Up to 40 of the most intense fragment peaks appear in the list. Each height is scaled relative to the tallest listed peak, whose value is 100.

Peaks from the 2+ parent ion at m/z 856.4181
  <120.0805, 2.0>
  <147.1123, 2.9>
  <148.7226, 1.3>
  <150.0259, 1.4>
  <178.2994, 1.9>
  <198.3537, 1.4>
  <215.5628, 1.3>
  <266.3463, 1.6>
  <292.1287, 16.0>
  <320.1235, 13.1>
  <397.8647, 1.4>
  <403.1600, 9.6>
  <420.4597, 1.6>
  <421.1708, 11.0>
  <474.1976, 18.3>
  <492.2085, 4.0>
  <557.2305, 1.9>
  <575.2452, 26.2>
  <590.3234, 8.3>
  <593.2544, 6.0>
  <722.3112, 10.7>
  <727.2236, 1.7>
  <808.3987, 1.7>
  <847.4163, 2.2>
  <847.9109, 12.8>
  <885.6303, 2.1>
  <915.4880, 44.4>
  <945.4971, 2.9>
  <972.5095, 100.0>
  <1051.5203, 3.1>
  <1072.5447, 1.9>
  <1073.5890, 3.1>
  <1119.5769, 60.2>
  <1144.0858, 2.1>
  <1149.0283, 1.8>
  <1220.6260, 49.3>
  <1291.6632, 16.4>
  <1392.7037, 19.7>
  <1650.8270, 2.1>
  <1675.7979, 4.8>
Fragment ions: 972.5095 (y9); 1119.5769 (y10); 1220.6260 (y11); 915.4880 (y8); 575.2452 (b5-18); 1392.7037 (y13); 474.1976 (b4-18); 1291.6632 (y12); 292.1287 (a2); 320.1235 (b2); 847.9109 (prec-17^2); 421.1708 (b3); 722.3112 (b6-18); 403.1600 (b3-18); 590.3234 (y5); 593.2544 (b5); 492.2085 (b4); 847.4163 (prec-18^2); 120.0805 (imm. F)
Match: [+57.0215]-DFTATFGPLDSLNTR
Match confidence: 45%
Also possible: D[+57.0215]FTATFGPLDSLNTR, probability 25%
Observed mass: 1710.822 Da

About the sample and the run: The material is from Homo sapiens. Sample conditions: strain: Jurkat T cells with Raji B cells; material: cell lysate; extract: Strep-Tactin affinity purification of PD-1 complexes. Proteolytic enzyme: trypsin. The spectra were recorded on Orbitrap Fusion Lumos. Where isotope peaks gave a fragment's charge, it was converted to its singly charged m/z.